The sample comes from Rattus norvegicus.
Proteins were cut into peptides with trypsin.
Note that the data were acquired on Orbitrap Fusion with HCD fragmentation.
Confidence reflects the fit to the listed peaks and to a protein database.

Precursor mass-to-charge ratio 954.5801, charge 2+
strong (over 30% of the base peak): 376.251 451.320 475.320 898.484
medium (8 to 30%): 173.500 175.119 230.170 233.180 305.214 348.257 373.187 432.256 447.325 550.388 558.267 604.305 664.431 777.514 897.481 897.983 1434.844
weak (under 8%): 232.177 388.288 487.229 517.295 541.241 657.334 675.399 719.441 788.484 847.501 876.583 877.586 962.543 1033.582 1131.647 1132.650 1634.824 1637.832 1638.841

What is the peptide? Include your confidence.
[+304.2071]-AVPFQNAVLNVK[+304.2071] (prob. 0.99)

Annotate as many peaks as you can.
- 305.214: whole tag
- 348.257: a1
- 373.187: internal PFQ
- 376.251: b1
- 447.325: a2
- 451.320: y1
- 475.320: b2
- 487.229: internal PFQN
- 550.388: y2
- 558.267: internal PFQNA
- 657.334: internal PFQNAV
- 664.431: y3
- 719.441: b4
- 777.514: y4
- 847.501: b5
- 876.583: y5
- 877.586: y5 M+1
- 1131.647: b8
- 1132.650: b8 M+1